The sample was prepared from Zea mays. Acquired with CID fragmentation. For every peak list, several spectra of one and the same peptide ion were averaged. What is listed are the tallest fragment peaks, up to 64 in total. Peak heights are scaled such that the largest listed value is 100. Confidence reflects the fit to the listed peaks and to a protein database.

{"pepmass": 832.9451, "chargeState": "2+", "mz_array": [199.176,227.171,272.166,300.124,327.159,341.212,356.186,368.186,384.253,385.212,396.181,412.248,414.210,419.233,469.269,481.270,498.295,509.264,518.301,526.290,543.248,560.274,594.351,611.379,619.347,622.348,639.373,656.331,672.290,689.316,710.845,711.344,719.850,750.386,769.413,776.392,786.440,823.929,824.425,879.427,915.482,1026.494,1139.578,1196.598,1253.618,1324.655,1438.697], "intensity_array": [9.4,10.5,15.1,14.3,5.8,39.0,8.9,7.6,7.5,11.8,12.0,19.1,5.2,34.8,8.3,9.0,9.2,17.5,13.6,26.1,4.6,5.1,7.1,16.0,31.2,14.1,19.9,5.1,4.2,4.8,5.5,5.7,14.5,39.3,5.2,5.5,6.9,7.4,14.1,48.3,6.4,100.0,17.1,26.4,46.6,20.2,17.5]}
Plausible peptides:
#1 LINAGGIFEMTVFPR [99%]
Mods: none | Chemical formula: C77H121N19O20S | Bond coverage: 13 of 14
Interpreted peaks:
1026.494	y8
879.427	y7
1253.618	y11
750.386	y6
341.212	b3
419.233	y3
619.347	y5
1196.598	y10
526.290	b6
1324.655	y12
639.373	b7
412.248	b4
1438.697	y13
509.264	b6-NH3
1139.578	y9
611.379	a7
272.166	y2
719.850	y13 2+
300.124	NAGG internal
622.348	b7-NH3
824.425	parent-NH3 2+
518.301	y4
227.171	b2
199.176	a2
498.295	a6
356.186	INAG internal
469.269	b5
384.253	a4
823.929	parent-H2O 2+
786.440	b8
915.482	b9
711.344	y13-NH3 2+
710.845	y13-H2O 2+
776.392	y14 2+
769.413	b8-NH3